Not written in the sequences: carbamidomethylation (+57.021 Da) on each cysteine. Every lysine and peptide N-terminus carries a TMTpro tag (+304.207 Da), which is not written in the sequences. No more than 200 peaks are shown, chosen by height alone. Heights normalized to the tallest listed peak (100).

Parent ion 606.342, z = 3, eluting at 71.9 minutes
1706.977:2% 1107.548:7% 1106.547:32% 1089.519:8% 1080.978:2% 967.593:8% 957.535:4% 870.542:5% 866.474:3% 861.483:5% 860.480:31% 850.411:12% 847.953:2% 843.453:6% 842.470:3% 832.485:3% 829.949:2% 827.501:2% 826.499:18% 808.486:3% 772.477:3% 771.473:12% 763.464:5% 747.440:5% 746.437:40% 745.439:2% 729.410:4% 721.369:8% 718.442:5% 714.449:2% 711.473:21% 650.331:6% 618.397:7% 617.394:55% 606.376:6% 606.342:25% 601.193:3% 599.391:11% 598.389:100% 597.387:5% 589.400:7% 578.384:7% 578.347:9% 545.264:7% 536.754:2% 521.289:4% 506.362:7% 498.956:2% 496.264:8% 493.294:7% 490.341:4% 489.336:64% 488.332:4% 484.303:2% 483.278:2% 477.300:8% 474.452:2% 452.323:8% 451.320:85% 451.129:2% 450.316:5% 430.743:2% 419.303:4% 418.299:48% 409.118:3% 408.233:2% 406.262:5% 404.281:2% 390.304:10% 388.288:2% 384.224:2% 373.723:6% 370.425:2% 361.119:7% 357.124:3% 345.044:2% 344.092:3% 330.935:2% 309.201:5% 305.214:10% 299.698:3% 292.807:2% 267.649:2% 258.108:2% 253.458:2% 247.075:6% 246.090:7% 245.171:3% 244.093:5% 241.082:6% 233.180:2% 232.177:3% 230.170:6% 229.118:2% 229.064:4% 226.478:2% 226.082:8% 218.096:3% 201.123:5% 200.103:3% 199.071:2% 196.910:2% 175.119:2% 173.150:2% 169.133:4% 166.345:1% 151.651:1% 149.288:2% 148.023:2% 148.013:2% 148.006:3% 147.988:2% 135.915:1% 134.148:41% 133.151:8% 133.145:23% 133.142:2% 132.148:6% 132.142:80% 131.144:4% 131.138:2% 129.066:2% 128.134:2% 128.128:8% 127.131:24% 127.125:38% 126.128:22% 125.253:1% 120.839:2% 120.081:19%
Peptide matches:
  LAQENMDLFK 99%
Formula: C69[13C]14H135N15[15N]4O23S
Matched intensity: 78%
From protein: Catenin alpha-1 (Ctnna1, P26231)
Species: Mus musculus
Measured neutral mass: 1816.004 Da
Order not shown by the fragments: none
Labelled peaks:
- 598.39: y2
- 451.32: y1
- 132.14: reporter
- 489.34: b2
- 617.39: b3
- 418.30: b1
- 134.15: reporter
- 746.44: b4
- 127.13: reporter
- 1106.55: b7
- 860.48: b5
- 606.34: prec(3+)
- 127.13: reporter
- 133.15: reporter
- 126.13: reporter
- 711.47: y3
- 120.08: F immonium
- 826.50: y4
- 599.39: y2 iso1
- 305.21: intact tag
- 390.30: a1
- 133.15: reporter
- 226.08: internal EN-18
- 1089.52: b7-17
- 452.32: y1 iso1
- 128.13: reporter
- 246.09: internal NM
- 1107.55: b7 iso1
- 618.40: b3 iso1
- 589.40: a3
- 361.12: internal NMD
- 132.15: reporter
- 247.08: internal MD
- 843.45: b5-17
- 244.09: internal EN
- 201.12: internal DL-28
- 747.44: b4 iso1
- 718.44: a4
- 861.48: b5 iso1
- 490.34: b2 iso1
- 957.54: y5
- 729.41: b4-17
- 131.14: reporter
- 419.30: b1 iso1
- 808.49: y4-18
- 218.10: internal NM-28
- 832.49: a5
- 200.10: internal AQ
- 842.47: b5-18
- 299.70: y2(2+)
- 827.50: y4 iso1
- 131.14: reporter
- 258.11: internal QE
- 133.14: reporter
- 229.12: internal DL
- 128.13: reporter

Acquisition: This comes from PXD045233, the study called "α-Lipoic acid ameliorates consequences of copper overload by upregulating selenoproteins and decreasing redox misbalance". The sample under study is from Mus musculus. The sample: strain: 3T3-L1; material: preadipocytes; method: TMTpro labelling, no fractionation. Protease for the digest: trypsin. Fragmentation type: HCD.